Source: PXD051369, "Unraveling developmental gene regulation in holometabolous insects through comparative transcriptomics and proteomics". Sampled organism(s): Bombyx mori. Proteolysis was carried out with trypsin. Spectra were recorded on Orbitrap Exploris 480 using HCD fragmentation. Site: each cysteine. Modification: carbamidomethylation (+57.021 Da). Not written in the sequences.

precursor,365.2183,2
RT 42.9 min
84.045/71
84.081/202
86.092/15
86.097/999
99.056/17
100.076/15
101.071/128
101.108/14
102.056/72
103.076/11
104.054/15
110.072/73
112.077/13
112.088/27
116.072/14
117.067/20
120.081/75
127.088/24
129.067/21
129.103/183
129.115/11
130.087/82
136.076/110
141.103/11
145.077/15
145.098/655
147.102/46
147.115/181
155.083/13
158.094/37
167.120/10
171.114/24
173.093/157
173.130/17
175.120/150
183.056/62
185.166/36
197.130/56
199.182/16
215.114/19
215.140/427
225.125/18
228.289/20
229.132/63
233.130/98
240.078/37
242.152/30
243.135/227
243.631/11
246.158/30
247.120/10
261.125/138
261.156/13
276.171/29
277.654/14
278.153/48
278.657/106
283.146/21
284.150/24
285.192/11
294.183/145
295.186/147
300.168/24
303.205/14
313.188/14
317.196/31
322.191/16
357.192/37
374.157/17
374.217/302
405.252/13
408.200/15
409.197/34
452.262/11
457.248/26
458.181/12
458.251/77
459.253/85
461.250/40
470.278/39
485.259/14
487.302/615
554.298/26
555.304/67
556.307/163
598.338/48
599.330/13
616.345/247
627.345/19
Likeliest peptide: LELGAAR (firm)
Mods: none
Theoretical neutral mass: 728.4181 Da
Matched intensity: 50%
Backbone bonds with an ion: 6 of 6
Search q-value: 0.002
Measured neutral mass: 728.422 Da
Stretches of unproven order: none
Ion assignments: imm(L/I) 86.097; y5 487.302; a2 215.140; y4 374.217; y6 616.345; b2 243.135; y1 175.120; internal-GA-28 101.071; imm(E) 102.056; imm(E-18) 84.045; y2-17 229.132; y6-18 598.338; y5-17 470.278; y4-17 357.192; y1-17 158.094; y3 317.196; internal-LGA 242.152; y2 246.158; imm(R-17) 112.088; y3-17 300.168; internal-LG 171.114; internal-GA 129.067; b2-18 225.125; internal-LGAA 313.188; imm(R) 129.115